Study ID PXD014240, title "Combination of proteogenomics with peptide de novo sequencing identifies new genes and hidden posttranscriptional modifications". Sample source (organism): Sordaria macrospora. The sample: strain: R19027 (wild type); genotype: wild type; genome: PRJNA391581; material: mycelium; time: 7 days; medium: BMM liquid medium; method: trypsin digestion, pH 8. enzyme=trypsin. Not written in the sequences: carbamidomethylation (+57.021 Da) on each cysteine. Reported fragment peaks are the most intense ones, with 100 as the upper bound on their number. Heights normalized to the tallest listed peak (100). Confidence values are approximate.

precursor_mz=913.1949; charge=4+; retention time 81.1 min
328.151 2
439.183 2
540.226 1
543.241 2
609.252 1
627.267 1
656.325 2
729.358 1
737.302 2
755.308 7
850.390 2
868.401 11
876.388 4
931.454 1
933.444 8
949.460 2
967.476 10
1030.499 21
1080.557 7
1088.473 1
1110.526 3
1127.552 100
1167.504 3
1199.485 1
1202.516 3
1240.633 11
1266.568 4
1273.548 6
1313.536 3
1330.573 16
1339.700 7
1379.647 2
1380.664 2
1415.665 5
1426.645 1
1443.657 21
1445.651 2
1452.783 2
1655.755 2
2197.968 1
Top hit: LYSLHDM[+15.9949]PDNAGIPDPETSQIVLPPPMNLSSER
How sure: 0.90
PTMs: oxidation on M7 | Elemental formula: C158H249N41O54S2 | Theoretical neutral mass: 3648.7440 Da | Precursor error: +1.8 ppm | Intensity explained: 80% | Backbone bonds with an ion: 14 of 32 | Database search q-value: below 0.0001 | Protein match: Protein transport protein SEC24 (SMACR_03493, A0A8S8ZGI0) | Position in protein: 788-820 | Protein's organism: Sordaria macrospora | Measured neutral mass: 3648.750 Da | Stretches of unproven order: L1-D6, P8-D9, P14-D15, P16-Q20, P26-R33
Annotation: 328.151 [PET internal] | 439.183 [PDPE internal] | 540.226 [PDPET internal] | 543.241 [PETSQ internal] | 656.325 [PETSQI internal] | 729.358 [b6] | 876.388 [b7] | 933.444 [y8] | 1030.499 [y9] | 1088.473 [b9] | 1110.526 [y10-NH3] | 1127.552 [y10] | 1202.516 [b10] | 1240.633 [y11] | 1266.568 [b12-CH4SO] | 1273.548 [b11] | 1313.536 [b12-NH3] | 1330.573 [b12] | 1339.700 [y12] | 1415.665 [a13] | 1426.645 [b13-NH3] | 1443.657 [b13] | 1452.783 [y13] | 1655.755 [b15] | 2197.968 [b20]